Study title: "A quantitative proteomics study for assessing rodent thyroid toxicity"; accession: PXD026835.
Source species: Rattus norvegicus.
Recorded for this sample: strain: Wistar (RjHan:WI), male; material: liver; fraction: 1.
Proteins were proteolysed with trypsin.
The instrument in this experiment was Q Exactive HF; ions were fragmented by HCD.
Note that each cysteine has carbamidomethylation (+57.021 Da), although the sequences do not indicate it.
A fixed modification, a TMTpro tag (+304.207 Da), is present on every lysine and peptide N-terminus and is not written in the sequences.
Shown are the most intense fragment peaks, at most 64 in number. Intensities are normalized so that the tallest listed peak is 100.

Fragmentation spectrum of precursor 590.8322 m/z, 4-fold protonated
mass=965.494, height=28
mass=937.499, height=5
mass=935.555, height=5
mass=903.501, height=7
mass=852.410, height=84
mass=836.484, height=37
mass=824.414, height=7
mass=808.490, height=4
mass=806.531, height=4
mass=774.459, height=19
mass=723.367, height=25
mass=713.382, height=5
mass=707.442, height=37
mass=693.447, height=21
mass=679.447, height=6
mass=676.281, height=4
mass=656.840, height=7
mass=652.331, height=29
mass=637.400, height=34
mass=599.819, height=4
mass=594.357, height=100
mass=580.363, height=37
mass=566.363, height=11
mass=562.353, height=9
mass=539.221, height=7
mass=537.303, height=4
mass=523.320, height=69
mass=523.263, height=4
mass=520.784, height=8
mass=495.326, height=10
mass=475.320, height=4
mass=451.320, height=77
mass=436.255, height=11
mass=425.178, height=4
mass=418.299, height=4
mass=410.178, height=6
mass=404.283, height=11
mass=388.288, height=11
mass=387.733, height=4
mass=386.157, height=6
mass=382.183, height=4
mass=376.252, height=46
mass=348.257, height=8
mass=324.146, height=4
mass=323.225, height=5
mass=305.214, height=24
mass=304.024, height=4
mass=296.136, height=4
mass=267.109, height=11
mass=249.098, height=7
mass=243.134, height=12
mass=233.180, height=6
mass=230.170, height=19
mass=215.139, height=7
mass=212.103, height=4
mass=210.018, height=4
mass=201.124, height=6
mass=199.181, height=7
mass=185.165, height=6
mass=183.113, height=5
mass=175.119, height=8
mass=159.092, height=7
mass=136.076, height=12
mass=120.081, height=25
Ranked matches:
- AFALEVINSAHEHWK: 0.99
Modifications: only the fixed ones | Chemical formula: C97[13C]14H168N24[15N]4O28 | Calculated mass: 2359.2934 Da | Precursor mass error: +2.7 ppm | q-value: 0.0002 | Protein: inorganic diphosphatase (Ppa2, D4A830) | Taxon: Rattus norvegicus | Order not shown by the fragments: S9-A10
Ion assignments: 120.081 imm F | 159.092 imm W | 215.139 internal LE-28 | 243.134 internal LE | 249.098 internal HE-18 | 267.109 internal HE | 296.136 internal SAH | 305.214 cleaved tag | 324.146 internal HW | 348.257 a1 | 376.252 b1 | 387.733 y3^2 | 410.178 internal NSAH | 425.178 internal SAHE | 451.320 y1 | 495.326 a2 | 520.784 y5^2 | 523.320 b2 | 566.363 a3 | 594.357 b3 | 599.819 y7^2 | 637.400 y2 | 656.840 y8^2 | 679.447 a4 | 707.442 b4 | 713.382 y9^2 | 774.459 y3 | 808.490 a5 | 836.484 b5 | 903.501 y4 | 935.555 b6